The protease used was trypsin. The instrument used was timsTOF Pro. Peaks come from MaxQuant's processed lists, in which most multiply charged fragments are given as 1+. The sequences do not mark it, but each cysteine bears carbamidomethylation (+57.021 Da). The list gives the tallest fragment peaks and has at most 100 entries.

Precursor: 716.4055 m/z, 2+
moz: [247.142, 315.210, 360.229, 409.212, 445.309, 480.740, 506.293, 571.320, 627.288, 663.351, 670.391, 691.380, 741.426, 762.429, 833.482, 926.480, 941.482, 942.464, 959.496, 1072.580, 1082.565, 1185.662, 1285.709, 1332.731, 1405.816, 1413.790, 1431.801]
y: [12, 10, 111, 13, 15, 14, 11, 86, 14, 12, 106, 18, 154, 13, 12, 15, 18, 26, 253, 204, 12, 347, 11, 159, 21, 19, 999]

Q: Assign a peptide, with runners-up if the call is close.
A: VFLIW(+31.99)AVTHSVK
Reliability: 90%

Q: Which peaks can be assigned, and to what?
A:
247.142 b2
360.229 b3
571.320 y5
670.391 y6
691.380 b5
741.426 y7
941.482 y8-18
942.464 y8-17
959.496 y8
1072.580 y9
1185.662 y10
1285.709 b11
1332.731 y11
1431.801 precursor